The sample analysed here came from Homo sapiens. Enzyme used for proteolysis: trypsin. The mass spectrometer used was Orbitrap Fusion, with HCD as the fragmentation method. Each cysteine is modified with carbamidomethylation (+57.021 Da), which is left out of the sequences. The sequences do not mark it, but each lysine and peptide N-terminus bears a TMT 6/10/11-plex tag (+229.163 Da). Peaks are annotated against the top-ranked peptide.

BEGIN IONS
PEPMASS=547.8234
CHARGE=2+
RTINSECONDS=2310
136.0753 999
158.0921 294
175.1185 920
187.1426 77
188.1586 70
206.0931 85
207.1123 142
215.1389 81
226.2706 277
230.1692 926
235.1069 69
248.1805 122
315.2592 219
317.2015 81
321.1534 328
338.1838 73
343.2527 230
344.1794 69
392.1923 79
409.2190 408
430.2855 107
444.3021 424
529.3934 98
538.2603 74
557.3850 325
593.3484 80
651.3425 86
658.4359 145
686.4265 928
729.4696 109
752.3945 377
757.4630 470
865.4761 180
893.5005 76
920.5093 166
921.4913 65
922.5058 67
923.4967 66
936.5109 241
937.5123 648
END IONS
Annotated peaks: 175.12 y1+, 338.18 y2+, 409.22 y3+, 538.26 y4+, 651.34 y5+, 752.39 y6+, 343.25 b1+, 444.30 b2+, 557.39 b3+, 686.43 b4+, 757.46 b5+, 158.09 y1-NH3+, 321.15 y2-NH3+, 392.19 y3-NH3+, 315.26 a1+, 529.39 a3+, 658.44 a4+, 729.47 a5+, 187.14 TI-CO internal, 207.11 AY-CO internal, 215.14 TI internal, 235.11 AY internal, 344.18 TIE internal, 136.08 immonium Y, 230.17 tag ion
Best match: LTIEAYR (prob. 99%)
Modified residues: only the fixed ones
Molecular formula: C47[13C]4H84N11[15N]O14
Error: -1.1 ppm
Share of listed intensity explained: 77%
Bond coverage: 6 of 6
Protein's organism: Homo sapiens
Precursor neutral mass: 1093.632 Da